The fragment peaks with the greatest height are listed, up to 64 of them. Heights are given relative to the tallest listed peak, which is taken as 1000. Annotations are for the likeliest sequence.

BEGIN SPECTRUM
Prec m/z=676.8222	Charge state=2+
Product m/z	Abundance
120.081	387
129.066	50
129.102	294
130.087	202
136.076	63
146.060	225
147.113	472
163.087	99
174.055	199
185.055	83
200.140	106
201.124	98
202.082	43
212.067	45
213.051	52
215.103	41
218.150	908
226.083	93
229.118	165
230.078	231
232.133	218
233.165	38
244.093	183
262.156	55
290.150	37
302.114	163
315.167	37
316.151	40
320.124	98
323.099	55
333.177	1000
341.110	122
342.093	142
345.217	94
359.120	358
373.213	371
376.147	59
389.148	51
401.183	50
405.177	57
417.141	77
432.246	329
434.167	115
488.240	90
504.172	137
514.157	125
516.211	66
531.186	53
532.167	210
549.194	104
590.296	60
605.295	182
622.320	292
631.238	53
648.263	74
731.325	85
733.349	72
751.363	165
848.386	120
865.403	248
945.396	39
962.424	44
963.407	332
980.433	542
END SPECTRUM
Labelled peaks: 129.10 [y1-H2O], 130.09 [y1-NH3], 147.11 [y1], 200.14 [y2-H2O], 201.12 [y2-NH3], 218.15 [y2], 341.11 [int(DEN-H2O)], 359.12 [int(DEN)], 373.21 [b4], 488.24 [b5], 605.30 [y6-NH3], 622.32 [y6], 731.33 [b7], 848.39 [y8-NH3], 865.40 [y8], 962.42 [y9-H2O], 963.41 [y9-NH3], 980.43 [y9]
Proposed sequence: SSVVDENM(ox)SLGAK
Match confidence: favoured
Could also be: SSVVDNEM(ox)SLGAK (outside chance)

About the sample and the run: The study covers Spodoptera frugiperda and Trichoplusia ni. The sample: strain: Sf21; material: cells; extract: tryptic peptides, high pH reversed-phase prefractionated; method: MaxQuant Andromeda peak list, HCD FTMS. The peptides come from proteins digested with trypsin. Multiply charged fragments may be listed at their singly charged m/z, since the data were charge-deconvoluted.